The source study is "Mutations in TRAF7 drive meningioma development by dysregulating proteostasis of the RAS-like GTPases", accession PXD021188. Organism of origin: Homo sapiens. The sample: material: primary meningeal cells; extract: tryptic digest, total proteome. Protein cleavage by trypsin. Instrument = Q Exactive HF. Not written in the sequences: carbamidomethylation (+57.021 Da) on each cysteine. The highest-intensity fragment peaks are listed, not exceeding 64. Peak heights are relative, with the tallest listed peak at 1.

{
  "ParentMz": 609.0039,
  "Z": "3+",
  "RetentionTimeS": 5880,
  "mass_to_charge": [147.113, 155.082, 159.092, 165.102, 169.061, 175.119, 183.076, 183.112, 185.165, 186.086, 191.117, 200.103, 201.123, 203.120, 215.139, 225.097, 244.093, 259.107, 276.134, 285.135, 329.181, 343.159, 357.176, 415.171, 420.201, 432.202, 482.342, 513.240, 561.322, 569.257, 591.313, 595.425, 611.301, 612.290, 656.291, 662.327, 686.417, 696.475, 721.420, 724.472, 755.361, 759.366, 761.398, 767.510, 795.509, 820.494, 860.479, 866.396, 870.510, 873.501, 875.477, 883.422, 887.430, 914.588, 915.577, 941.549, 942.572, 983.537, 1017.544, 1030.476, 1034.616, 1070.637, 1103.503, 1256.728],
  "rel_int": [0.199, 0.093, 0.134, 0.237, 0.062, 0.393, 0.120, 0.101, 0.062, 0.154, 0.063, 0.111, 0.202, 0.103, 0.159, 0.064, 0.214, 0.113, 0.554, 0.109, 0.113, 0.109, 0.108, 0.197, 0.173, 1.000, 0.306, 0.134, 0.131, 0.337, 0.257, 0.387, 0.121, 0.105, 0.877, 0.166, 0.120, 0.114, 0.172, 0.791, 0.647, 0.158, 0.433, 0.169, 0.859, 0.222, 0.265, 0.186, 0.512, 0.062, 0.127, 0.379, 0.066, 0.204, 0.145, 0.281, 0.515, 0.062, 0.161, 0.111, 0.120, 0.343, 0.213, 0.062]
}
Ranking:
1. RLLVLEAFQVSHPCR [0.99]
PTMs: only the fixed ones | Molecular formula: C81H133N25O21S | Calculated monoisotopic mass: 1823.9829 Da | Precursor error: +3.8 ppm | Matched intensity: 55% | Bonds covered: 10 of 14 | Species: Homo sapiens | Neutral mass: 1823.990 Da | Order not shown by the fragments: R1-V4, P13-C14
Ions assigned: 175.119: y1, 225.097: SH internal, 276.134: FQ internal, 285.135: y4^2, 415.171: y3-NH3, 432.202: y3, 482.342: b4, 569.257: y4, 595.425: b5, 656.291: y5, 696.475: a6, 724.472: b6, 755.361: y6, 767.510: a7, 795.509: b7, 866.396: y7-NH3, 883.422: y7, 942.572: b8, 1030.476: y8, 1070.637: b9, 1256.728: b11